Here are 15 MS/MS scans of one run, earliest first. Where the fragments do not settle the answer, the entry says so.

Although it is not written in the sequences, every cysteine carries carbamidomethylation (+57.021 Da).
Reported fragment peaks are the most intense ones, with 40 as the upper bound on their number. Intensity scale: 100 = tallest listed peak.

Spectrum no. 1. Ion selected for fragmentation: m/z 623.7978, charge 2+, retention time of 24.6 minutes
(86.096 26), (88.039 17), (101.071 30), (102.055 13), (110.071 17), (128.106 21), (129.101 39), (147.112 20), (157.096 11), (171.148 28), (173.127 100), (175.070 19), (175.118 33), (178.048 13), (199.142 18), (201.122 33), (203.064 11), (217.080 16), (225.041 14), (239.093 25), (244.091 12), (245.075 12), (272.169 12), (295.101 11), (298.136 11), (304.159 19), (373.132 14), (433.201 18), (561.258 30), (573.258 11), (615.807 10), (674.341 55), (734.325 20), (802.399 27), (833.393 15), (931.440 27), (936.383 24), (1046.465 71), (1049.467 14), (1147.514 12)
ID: VTDEQLQEER - 99%
Organism: Sparus aurata
Order not shown by the fragments: none
Peak labels: 86.096 = imm L/I, 88.039 = imm D, 101.071 = imm Q, 102.055 = imm E, 173.127 = a2, 175.118 = y1, 201.122 = b2, 217.080 = internal TD, 245.075 = internal DE, 298.136 = b3-18, 304.159 = y2, 373.132 = internal DEQ, 433.201 = y3, 561.258 = y4, 674.341 = y5, 802.399 = y6, 931.440 = y7, 1046.465 = y8, 1147.514 = y9

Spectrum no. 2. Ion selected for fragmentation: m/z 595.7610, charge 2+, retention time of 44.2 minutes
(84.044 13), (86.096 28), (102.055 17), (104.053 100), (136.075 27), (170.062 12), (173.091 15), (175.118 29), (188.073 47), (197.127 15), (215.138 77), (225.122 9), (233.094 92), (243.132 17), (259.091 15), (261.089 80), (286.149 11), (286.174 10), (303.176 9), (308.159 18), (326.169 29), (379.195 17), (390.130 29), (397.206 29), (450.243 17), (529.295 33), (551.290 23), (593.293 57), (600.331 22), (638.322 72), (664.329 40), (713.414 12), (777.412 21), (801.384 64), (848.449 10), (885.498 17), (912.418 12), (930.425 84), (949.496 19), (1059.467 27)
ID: MEEYSTFQR - 99%
Organism: Sparus aurata
Order not shown by the fragments: none
Peak labels: 84.044 = imm E-18, 102.055 = imm E, 104.053 = imm M, 136.075 = imm Y, 175.118 = y1, 233.094 = a2, 259.091 = internal EE, 261.089 = b2, 286.149 = y2-17, 303.176 = y2, 390.130 = b3, 450.243 = y3, 551.290 = y4, 638.322 = y5, 801.384 = y6, 912.418 = y7-18, 930.425 = y7, 1059.467 = y8
Further peaks fit a co-eluting peptide: EITALAPTTM[+15.9949]K, charge 2, m/z 596.32; its peaks: 243.132 = b2, 593.293 = y5, 664.329 = y6, 777.412 = y7, 848.449 = y8, 949.496 = y9

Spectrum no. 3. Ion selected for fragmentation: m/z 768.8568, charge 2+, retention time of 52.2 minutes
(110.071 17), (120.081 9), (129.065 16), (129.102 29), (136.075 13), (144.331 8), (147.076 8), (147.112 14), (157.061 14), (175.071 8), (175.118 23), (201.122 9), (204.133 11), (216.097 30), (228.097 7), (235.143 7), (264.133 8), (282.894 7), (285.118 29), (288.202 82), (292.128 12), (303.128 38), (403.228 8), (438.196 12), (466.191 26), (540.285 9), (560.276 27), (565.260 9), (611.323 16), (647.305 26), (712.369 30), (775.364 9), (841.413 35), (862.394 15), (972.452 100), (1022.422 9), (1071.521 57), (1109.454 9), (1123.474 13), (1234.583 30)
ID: SSQYVMETAHDLR - 99%
Organism: Sparus aurata
Order not shown by the fragments: none
Peak labels: 110.071 = imm H, 136.075 = imm Y, 147.076 = a2, 157.061 = b2-18, 175.071 = b2, 175.118 = y1, 216.097 = internal SQ, 264.133 = internal QY-28, 285.118 = b3-18, 288.202 = y2, 292.128 = internal QY, 303.128 = b3, 403.228 = y3, 438.196 = a4, 466.191 = b4, 540.285 = y4, 565.260 = b5, 611.323 = y5, 712.369 = y6, 841.413 = y7, 972.452 = y8, 1071.521 = y9, 1234.583 = y10

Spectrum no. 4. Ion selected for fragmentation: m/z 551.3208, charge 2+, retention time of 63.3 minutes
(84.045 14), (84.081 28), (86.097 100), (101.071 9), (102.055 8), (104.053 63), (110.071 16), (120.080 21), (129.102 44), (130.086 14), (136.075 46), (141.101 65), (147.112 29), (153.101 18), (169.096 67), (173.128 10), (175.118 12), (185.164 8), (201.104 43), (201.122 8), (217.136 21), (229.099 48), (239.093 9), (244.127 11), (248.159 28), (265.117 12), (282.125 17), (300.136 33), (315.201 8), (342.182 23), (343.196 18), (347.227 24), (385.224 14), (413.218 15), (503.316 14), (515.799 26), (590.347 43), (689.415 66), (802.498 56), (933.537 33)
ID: APMIVSGVVTK - 99%
Organism: Sparus aurata
Order not shown by the fragments: G7-V8
Peak labels: 84.081 = imm K-17, 86.097 = imm L/I, 104.053 = imm M, 129.102 = y1-18, 130.086 = y1-17, 141.101 = a2, 147.112 = y1, 169.096 = b2, 173.128 = internal VT-28, 201.104 = internal PM-28, 201.122 = internal VT, 229.099 = internal PM, 244.127 = internal VSG, 248.159 = y2, 282.125 = b3-18, 300.136 = b3, 342.182 = internal PMI, 343.196 = internal VSGV, 347.227 = y3, 385.224 = a4, 413.218 = b4, 503.316 = y5, 515.799 = y10^2, 590.347 = y6, 689.415 = y7, 802.498 = y8, 933.537 = y9

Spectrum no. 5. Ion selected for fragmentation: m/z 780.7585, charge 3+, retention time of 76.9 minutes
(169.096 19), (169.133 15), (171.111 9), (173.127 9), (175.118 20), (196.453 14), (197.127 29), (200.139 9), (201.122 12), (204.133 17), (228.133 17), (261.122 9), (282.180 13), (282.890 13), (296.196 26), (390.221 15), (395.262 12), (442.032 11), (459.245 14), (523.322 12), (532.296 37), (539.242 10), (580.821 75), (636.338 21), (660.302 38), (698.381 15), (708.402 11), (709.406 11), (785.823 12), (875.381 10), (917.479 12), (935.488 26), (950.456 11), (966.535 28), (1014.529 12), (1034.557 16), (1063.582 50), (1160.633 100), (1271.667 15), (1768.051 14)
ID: VPVVQNAASSVQPPPIHSSAGLGK - 90%
Organism: Sparus aurata
Order not shown by the fragments: V1-P2, N6-A7, A8-Q12, P15-L22, G23-K24
Peak labels: 169.133 = a2, 171.111 = internal GL, 197.127 = b2, 200.139 = internal VQ-28, 204.133 = y2, 228.133 = internal VQ, 296.196 = b3, 395.262 = b4, 523.322 = b5, 532.296 = y11^2, 580.821 = y12^2, 636.338 = y13-17^2, 708.402 = b7, 935.488 = b10-18, 966.535 = y10, 1014.529 = y21-17^2, 1034.557 = b11-18, 1063.582 = y11, 1160.633 = y12, 1271.667 = y13-17

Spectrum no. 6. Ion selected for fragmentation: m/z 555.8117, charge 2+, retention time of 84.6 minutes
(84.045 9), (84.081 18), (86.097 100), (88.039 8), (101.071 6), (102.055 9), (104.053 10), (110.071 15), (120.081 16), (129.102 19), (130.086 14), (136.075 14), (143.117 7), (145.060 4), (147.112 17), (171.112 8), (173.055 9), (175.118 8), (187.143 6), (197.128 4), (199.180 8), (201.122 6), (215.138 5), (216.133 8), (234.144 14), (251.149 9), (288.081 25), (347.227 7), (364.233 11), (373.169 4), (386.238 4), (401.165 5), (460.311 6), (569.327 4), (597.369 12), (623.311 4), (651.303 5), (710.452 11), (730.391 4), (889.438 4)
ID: DGDIIHILSK - 99%
Organism: Sparus aurata
Order not shown by the fragments: D1-G2
Peak labels: 84.081 = imm K-17, 86.097 = imm L/I, 88.039 = a1, 110.071 = imm H, 129.102 = y1-18, 130.086 = y1-17, 145.060 = a2, 147.112 = y1, 173.055 = b2, 201.122 = internal LS, 216.133 = y2-18, 234.144 = y2, 251.149 = internal IH, 288.081 = b3, 347.227 = y3, 364.233 = internal IIH, 373.169 = a4, 401.165 = b4, 460.311 = y4, 597.369 = y5, 623.311 = a6, 651.303 = b6, 710.452 = y6

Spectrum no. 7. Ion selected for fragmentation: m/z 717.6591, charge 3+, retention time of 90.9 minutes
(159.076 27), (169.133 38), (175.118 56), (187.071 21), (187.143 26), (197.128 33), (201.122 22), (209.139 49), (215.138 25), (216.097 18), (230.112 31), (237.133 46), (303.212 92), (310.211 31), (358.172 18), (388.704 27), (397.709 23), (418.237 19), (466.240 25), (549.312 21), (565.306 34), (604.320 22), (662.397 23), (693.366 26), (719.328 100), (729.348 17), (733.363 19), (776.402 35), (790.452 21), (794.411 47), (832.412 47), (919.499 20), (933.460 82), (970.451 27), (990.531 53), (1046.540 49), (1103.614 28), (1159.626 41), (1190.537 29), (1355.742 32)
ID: SAQAIEDM[+15.9949]VGYAQETQHEK - 60%
Peak labels: 159.076 = b2, 358.172 = b4, 970.451 = y8, 1190.537 = y10
Further peaks fit a co-eluting peptide: HVTQVQTPVLLTLGEDDKR, charge 3, m/z 717.06; its peaks: 175.118 = y1, 237.133 = b2, 303.212 = y2, 466.240 = b4, 565.306 = b5, 693.366 = b6, 719.328 = y6, 794.411 = b7, 832.412 = y7, 933.460 = y8, 990.531 = b9, 1046.540 = y9, 1103.614 = b10, 1159.626 = y10

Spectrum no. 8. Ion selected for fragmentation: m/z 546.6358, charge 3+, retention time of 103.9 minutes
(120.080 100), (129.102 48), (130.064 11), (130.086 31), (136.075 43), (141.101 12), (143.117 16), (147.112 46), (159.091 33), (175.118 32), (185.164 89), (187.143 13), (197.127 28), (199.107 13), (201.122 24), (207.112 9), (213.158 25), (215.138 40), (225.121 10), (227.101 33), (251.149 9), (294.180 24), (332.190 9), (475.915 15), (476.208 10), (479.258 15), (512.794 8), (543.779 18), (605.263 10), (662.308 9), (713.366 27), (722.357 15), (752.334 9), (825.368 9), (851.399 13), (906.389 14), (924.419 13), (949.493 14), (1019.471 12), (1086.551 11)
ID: LVPEIHEEGNLLFK - 90%
Organism: Sparus aurata
Order not shown by the fragments: L1-V2, P3-I5, E7-L12
Peak labels: 120.080 = imm F, 129.102 = y1-18, 130.086 = y1-17, 147.112 = y1, 185.164 = a2, 197.127 = internal VP, 199.107 = internal PE-28, 213.158 = b2, 227.101 = internal PE, 251.149 = internal IH, 294.180 = y2, 475.915 = y12^3, 543.779 = y9^2, 713.366 = y12^2, 949.493 = y8, 1086.551 = y9

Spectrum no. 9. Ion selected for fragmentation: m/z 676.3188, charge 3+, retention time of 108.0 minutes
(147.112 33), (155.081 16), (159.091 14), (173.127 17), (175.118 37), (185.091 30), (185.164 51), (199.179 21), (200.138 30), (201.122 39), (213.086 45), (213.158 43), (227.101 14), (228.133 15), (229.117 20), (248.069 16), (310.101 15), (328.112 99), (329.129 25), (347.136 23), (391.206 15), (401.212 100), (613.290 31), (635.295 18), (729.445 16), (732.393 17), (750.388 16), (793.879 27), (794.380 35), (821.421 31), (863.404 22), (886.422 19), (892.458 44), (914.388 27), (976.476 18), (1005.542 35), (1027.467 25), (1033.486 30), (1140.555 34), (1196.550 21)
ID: DPDLPGVHYFTATPDPER - 99%
Organism: Sparus aurata
Order not shown by the fragments: D1-P2, P5-H8, T11-T13, P14-D15, P16-E17
Peak labels: 175.118 = y1, 185.091 = a2, 213.086 = b2, 310.101 = b3-18, 328.112 = b3, 391.206 = internal PGVH, 401.212 = y3, 613.290 = y5, 793.879 = y14^2, 794.380 = y14^2 M+1, 886.422 = y8, 1033.486 = y9, 1196.550 = y10

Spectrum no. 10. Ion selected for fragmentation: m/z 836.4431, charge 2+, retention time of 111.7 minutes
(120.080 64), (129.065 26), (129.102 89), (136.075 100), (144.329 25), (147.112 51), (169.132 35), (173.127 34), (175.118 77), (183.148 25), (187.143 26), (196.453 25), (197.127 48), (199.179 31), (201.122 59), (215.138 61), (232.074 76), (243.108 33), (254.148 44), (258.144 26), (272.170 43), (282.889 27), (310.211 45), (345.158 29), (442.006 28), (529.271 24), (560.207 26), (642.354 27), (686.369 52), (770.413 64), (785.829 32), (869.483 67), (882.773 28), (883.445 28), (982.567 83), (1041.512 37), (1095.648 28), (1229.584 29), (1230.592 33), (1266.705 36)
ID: AGNYGNLLVQIEQPR - 99%
Organism: Sparus aurata
Order not shown by the fragments: A1-G2, G5-N6, E12-Q13
Peak labels: 129.065 = b2, 136.075 = imm Y, 175.118 = y1, 243.108 = b3, 272.170 = y2, 529.271 = y4, 560.207 = b6-17, 642.354 = y5, 770.413 = y6, 869.483 = y7, 982.567 = y8, 1095.648 = y9, 1266.705 = y11

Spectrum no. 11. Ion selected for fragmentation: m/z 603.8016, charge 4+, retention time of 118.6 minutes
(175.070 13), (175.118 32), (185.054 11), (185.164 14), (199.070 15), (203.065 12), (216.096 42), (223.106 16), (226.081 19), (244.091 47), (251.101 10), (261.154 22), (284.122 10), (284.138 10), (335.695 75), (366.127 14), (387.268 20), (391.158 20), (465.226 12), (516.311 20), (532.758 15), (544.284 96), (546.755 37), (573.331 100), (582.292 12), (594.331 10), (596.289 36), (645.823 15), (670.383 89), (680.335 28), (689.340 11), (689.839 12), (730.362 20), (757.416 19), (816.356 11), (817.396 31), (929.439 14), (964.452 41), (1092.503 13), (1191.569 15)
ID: DSPLEHHLYVVSYDSPGEIVR - 99%
Organism: Sparus aurata
Order not shown by the fragments: D1-S2, P3-H7, Y13-D14, I19-V20
Peak labels: 175.070 = a2, 175.118 = y1, 185.054 = b2-18, 203.065 = b2, 223.106 = internal SY-28, 251.101 = internal SY, 284.122 = internal PGE, 335.695 = y6^2, 366.127 = internal SYD, 387.268 = y3, 465.226 = b8^2, 516.311 = y4, 546.755 = b9^2, 573.331 = y5, 596.289 = b10^2, 645.823 = b11^2, 670.383 = y6, 680.335 = b12-18^2, 689.340 = b12^2, 689.839 = b12^2 M+1, 757.416 = y7, 816.356 = b7, 929.439 = b8, 1092.503 = b9, 1191.569 = b10

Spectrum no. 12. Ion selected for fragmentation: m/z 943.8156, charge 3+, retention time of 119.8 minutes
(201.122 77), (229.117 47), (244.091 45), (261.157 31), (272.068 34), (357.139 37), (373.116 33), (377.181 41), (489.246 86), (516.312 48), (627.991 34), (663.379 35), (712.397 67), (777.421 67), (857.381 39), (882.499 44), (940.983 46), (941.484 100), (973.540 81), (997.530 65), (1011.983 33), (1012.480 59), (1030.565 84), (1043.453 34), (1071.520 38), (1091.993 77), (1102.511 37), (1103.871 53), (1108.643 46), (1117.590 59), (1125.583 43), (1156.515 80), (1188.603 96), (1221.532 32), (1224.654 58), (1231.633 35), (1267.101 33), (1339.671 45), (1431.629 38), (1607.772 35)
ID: EVDRIVGLDQVSTGENSGPVNFGAAGLK - 90%
Organism: Sparus aurata
Order not shown by the fragments: E1-V2, D3-V6, G7-L8, S12-E15, P19-V20, G23-K28
Peak labels: 201.122 = a2, 229.117 = b2, 516.312 = y6, 663.379 = y7, 712.397 = b6, 777.421 = y8, 882.499 = b8, 973.540 = y10, 997.530 = b9, 1030.565 = y11, 1117.590 = y12, 1125.583 = b10, 1224.654 = b11, 1231.633 = y13

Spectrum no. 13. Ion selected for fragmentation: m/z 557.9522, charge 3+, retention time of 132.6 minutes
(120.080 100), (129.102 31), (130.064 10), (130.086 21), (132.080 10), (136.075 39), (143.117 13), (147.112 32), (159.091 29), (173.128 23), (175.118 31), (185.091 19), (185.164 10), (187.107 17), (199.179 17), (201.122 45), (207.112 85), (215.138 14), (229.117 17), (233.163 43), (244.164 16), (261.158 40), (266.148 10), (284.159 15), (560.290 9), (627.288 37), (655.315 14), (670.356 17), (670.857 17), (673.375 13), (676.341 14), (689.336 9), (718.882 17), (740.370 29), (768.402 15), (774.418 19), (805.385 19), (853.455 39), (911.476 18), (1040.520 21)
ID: HVVFGDLVEGMDVVR - 90%
Organism: Sparus aurata
Order not shown by the fragments: H1-D6, G10-V14
Peak labels: 120.080 = imm F, 175.118 = y1, 655.315 = b6, 676.341 = y6, 740.370 = b14-18^2, 768.402 = b7, 805.385 = y7

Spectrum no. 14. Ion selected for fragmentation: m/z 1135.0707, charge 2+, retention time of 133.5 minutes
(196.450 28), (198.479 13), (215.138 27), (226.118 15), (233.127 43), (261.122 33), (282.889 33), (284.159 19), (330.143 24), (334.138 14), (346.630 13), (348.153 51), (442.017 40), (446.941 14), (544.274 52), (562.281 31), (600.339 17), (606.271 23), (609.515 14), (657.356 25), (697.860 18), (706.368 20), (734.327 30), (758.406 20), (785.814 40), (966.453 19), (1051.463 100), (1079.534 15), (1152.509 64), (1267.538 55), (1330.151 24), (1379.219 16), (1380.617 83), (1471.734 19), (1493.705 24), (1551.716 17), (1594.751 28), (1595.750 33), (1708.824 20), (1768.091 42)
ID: TLPYSLTIIDTPGYGATDGADK - 90%
Organism: Sparus aurata
Order not shown by the fragments: T1-L2, P3-S5, P12-Y14, G15-A16, T17-K22
Peak labels: 215.138 = b2, 233.127 = internal PY-28, 261.122 = internal PY, 330.143 = internal PYS-18, 348.153 = internal PYS, 544.274 = b5-18, 562.281 = b5, 606.271 = y6, 657.356 = b6-18, 734.327 = y8, 758.406 = b7-18, 1051.463 = y11, 1152.509 = y12, 1267.538 = y13, 1380.617 = y14, 1493.705 = y15, 1594.751 = y16, 1595.750 = y16 M+1

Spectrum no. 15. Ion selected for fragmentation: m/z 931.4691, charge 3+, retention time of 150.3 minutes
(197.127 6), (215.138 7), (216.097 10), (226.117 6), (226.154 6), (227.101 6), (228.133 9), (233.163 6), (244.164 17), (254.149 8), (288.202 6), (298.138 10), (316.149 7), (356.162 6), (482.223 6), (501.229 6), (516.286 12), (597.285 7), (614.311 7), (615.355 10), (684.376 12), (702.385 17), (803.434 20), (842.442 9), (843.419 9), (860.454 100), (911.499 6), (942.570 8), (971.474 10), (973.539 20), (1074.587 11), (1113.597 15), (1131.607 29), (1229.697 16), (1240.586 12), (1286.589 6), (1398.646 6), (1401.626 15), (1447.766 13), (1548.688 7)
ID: LGSENLTQQWEDFLGTIGTSVQNVR - 99%
Organism: Sparus aurata
Order not shown by the fragments: L1-N5, T7-Q8, W10-E11, Q22-R25
Peak labels: 197.127 = internal LT-18, 215.138 = internal LT, 228.133 = internal NL, 501.229 = b5, 516.286 = y4, 597.285 = b6-17, 614.311 = b6, 615.355 = y5, 684.376 = y6-18, 702.385 = y6, 803.434 = y7, 842.442 = y8-18, 843.419 = b8, 860.454 = y8, 971.474 = b9, 973.539 = y9, 1074.587 = y10, 1113.597 = y11-18, 1131.607 = y11, 1286.589 = b11, 1401.626 = b12, 1548.688 = b13

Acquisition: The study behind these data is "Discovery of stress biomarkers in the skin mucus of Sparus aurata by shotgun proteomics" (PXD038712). Source species: Sparus aurata. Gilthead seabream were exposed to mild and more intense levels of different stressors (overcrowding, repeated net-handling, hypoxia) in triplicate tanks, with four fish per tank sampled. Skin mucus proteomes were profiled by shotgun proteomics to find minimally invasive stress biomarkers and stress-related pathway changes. Enzymatic digestion was performed using trypsin. Spectra were acquired on Q Exactive.